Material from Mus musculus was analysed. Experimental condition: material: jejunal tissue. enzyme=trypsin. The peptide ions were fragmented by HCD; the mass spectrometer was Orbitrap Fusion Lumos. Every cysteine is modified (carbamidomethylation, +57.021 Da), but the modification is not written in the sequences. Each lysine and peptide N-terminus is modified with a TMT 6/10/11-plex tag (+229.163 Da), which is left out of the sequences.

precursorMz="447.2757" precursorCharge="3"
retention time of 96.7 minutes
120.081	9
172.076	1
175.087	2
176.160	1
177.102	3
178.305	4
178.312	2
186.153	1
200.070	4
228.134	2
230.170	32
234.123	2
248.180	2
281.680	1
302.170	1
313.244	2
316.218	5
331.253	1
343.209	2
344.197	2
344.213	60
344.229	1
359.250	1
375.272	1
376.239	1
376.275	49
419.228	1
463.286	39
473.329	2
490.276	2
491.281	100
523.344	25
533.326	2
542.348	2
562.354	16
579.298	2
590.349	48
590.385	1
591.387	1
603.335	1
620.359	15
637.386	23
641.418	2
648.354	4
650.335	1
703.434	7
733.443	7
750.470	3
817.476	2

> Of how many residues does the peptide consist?
Residue count: 7.

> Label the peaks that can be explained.
- 376.275: y1 +K
- 523.344: y2 +F
- 637.386: y3 +N
- 750.470: y4 +I
- 344.213: b1 +N
- 491.281: b2 +F
- 590.349: b3 +V
- 703.434: b4 +I
- 817.476: b5 +N
- 359.250: y1-17
- 620.359: y3-17
- 733.443: y4-17
- 316.218: a1
- 463.286: a2
- 562.354: a3
- 228.134: IN internal
- 120.081: F immonium
- 230.170: tag ion

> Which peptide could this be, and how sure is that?
NFVINFK (very strong, 99%)

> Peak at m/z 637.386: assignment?
m/z 637.386 is identified as y3, representing the last 3 residues (NFK), charge 1+.

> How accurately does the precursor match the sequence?
Against the calculated m/z of 447.2761, the error is -1.0 ppm.

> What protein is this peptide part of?
Galectin-4 (Lgals4, Q8K419), residues 224 to 230.

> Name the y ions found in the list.
y1, y2, y3 and y4.